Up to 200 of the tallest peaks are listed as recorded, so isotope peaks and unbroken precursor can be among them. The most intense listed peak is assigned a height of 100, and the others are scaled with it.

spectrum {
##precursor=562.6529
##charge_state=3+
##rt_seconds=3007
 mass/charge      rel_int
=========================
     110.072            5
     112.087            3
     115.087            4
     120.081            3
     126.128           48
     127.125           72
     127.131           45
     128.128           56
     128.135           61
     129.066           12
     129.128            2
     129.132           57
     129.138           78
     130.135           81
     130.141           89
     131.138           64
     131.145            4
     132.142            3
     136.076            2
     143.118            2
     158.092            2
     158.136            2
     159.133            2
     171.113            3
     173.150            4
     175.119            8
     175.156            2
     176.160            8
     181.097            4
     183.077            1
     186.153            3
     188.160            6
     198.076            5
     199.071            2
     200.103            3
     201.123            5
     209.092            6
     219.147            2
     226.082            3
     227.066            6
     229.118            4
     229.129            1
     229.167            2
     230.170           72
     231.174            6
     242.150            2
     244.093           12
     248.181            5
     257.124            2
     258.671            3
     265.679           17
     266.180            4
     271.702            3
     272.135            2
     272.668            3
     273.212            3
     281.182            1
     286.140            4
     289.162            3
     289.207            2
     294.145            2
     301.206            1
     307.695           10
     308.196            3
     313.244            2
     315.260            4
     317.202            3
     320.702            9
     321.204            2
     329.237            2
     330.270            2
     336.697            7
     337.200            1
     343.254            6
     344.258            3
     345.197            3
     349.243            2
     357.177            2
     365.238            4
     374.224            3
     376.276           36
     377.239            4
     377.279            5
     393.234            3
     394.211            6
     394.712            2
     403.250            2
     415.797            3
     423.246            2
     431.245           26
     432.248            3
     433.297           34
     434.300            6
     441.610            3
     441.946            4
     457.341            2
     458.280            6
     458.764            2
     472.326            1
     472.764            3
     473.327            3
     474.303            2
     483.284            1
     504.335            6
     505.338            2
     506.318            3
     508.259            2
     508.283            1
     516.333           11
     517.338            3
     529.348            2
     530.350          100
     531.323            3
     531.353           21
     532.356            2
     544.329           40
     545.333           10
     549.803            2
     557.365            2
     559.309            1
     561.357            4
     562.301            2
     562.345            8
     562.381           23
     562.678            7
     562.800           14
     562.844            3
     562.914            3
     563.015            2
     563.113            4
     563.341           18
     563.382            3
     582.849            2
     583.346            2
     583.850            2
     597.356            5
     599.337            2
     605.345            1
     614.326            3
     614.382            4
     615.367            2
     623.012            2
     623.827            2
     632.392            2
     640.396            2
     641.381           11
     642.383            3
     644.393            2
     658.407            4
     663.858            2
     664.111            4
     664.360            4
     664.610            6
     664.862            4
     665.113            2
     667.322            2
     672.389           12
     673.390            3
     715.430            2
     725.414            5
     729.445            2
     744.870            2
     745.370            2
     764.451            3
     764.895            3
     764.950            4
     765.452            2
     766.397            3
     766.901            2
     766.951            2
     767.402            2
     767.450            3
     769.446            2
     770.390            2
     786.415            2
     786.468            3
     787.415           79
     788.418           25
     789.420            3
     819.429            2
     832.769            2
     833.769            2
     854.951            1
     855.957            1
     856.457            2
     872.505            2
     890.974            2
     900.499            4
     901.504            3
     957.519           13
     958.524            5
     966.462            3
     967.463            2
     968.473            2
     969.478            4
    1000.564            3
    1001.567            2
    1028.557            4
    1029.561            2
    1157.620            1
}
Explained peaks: {"376.276": "y1+", "433.297": "y2+", "530.350": "y3+", "265.679": "y3++", "658.407": "y4+", "729.445": "y5+", "786.468": "y6+", "317.202": "b1+", "374.224": "b2+", "431.245": "b3+", "544.329": "b4+", "672.389": "b5+", "787.415": "b6+", "900.499": "b7+", "957.519": "b8+", "1028.557": "b9+", "640.396": "y4-H2O+", "641.381": "y4-NH3+", "769.446": "y6-NH3+", "770.390": "b6-NH3+", "289.207": "a1+", "403.250": "a3+", "516.333": "a4+", "644.393": "a5+", "872.505": "a7+", "1000.564": "a9+", "129.066": "GA internal", "143.118": "GI-CO internal", "171.113": "GI internal", "200.103": "AQ internal", "201.123": "DL-CO internal", "229.118": "DL internal", "242.150": "IQ internal", "244.093": "QD internal", "257.124": "GAQ internal", "286.140": "DLG internal", "357.177": "IQD internal", "230.170": "tag ion", "126.128": "tag reporter", "127.125": "tag reporter", "127.131": "tag reporter", "128.128": "tag reporter", "128.135": "tag reporter", "129.128": "tag reporter", "129.132": "tag reporter", "129.138": "tag reporter", "130.135": "tag reporter", "130.141": "tag reporter", "131.138": "tag reporter", "131.145": "tag reporter", "132.142": "tag reporter iso1", "231.174": "tag ion iso1", "266.180": "y3++ iso1", "377.279": "y1+ iso1", "432.248": "b3+ iso1", "434.300": "y2+ iso1", "517.338": "a4+ iso1", "531.353": "y3+ iso1", "532.356": "y3+ iso2", "545.333": "b4+ iso1", "642.383": "y4-NH3+ iso1", "673.390": "b5+ iso1", "788.418": "b6+ iso1", "789.420": "b6+ iso2", "901.504": "b7+ iso1", "958.524": "b8+ iso1", "1001.567": "a9+ iso1", "1029.561": "b9+ iso1"}
Likeliest peptide: [TMT6plex]-SGGIQDLGAQPGK[TMT6plex] - 99%
Explained intensity: 75% | Cleavages seen: 12 of 12 | Precursor neutral mass: 1684.937 Da | Stretches of unproven order: none

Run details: Taxon: Equus caballus. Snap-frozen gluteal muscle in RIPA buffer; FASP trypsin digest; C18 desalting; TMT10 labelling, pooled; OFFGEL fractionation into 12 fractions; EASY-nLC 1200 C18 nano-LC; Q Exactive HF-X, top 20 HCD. Conditions of this sample: strain: Warmblood; material: gluteus medius muscle; mixed groups: myofibrillar myopathy and control horses in one TMT10 set; extract: RIPA buffer protein extract, tryptic peptides. Protein digestion was performed with trypsin.